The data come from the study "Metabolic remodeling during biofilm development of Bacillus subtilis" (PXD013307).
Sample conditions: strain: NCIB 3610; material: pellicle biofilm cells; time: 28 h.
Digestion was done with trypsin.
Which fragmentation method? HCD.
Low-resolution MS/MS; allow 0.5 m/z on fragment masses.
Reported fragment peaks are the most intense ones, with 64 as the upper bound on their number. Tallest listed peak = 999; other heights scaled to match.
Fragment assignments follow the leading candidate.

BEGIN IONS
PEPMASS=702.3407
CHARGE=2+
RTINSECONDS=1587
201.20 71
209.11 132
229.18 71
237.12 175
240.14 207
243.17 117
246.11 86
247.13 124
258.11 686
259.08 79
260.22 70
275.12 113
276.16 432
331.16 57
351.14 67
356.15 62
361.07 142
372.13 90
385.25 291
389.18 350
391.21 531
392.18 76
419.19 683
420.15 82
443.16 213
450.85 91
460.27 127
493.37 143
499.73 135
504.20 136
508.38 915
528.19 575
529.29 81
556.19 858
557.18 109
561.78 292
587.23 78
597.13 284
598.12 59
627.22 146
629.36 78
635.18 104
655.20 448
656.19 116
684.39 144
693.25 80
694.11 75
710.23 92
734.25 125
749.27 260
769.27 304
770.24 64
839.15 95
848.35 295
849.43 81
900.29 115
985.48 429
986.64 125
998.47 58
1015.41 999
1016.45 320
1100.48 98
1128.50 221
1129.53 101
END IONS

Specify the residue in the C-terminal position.
Lysine (K)

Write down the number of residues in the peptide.
Length: 12 residues.

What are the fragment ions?
m/z 276.16: y2 +EK
m/z 389.18: y3 +I
m/z 504.20: y4 +D
m/z 635.18: y5 +M
m/z 749.27: y6 +N
m/z 848.35: y7 +V
m/z 985.48: y8 +H
m/z 493.37: y8^2
m/z 561.78: y9^2 +H
m/z 419.19: b4
m/z 556.19: b5 +H
m/z 655.20: b6 +V
m/z 769.27: b7 +N
m/z 385.25: b7^2
m/z 900.29: b8 +M
m/z 450.85: b8^2
m/z 1015.41: b9 +D
m/z 508.38: b9^2
m/z 1128.50: b10 +I
m/z 629.36: b11^2 +E
m/z 258.11: y2-H2O
m/z 372.13: y3-NH3
m/z 998.47: b9-NH3
m/z 528.19: a5
m/z 1100.48: a10
m/z 693.25: parent-H2O^2
m/z 420.15: b4 M+1
m/z 557.18: b5 M+1
m/z 656.19: b6 M+1
m/z 770.24: b7 M+1
m/z 849.43: y7 M+1
m/z 986.64: y8 M+1
m/z 1016.45: b9 M+1
m/z 1129.53: b10 M+1

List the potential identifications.
#1 (-17.03)-QAVHHVNMDIEK (prob. 99%)

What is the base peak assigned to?
m/z 1015.41 represents b9, namely the first 9 residues (QAVHHVNMD), charge 1+.

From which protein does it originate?
Phosphate import ATP-binding protein PstB 2 (pstB2, P46341), residues 36 to 47.

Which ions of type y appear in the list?
y2, y3, y4, y5, y6, y7, y8 and y9.